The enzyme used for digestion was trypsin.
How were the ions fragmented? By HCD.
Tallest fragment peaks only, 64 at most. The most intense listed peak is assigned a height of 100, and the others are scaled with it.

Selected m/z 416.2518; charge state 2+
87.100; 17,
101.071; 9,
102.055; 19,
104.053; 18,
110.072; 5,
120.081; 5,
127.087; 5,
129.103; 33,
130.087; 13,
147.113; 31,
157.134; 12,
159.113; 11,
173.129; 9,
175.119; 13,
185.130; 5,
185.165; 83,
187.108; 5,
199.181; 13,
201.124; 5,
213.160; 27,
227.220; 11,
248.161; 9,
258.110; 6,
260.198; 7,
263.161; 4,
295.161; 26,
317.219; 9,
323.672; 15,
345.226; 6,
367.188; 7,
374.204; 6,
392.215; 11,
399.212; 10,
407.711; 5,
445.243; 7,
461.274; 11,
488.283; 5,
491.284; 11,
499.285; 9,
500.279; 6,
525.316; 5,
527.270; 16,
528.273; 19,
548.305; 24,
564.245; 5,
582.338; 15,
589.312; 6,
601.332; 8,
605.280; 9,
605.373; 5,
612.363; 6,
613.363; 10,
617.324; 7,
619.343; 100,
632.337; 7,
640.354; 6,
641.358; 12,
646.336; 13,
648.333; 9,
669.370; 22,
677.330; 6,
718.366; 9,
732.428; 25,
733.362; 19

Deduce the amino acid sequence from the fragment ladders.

For precursor m/z 416.2518 and charge 2+: neutral mass 830.489 Da.

The y ladder begins at 19.018 (water plus a proton) and is read from the C-terminus:
y1 147.113: +128.095 = K
y2 260.198: +113.085 = L/I
y3 317.219: +57.021 = G
y5 461.274: +144.055 = possibly G + S
y6 548.305: +87.031 = S
y7 619.343: +71.038 = A
y8 732.428: +113.085 = L/I
MH+ - last y ion: 99.07 = V

The steps fix VLAS<144.055>GLK, where a mass stands for residues that they leave open. L = Leu or Ile.

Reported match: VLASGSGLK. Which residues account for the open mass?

The gap of 144.055 is GS, calculated 144.053.
Whole peptide: calculated 830.486 Da, measured 830.489.

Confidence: 99%
Fragment annotation: y1 (147.113); y2 (260.198); y3 (317.219); y5 (461.274); y6 (548.305); y7 (619.343); y8 (732.428); b2 (213.160); y1-H2O (129.103); y1-NH3 (130.087); y7-H2O (601.332); a2 (185.165)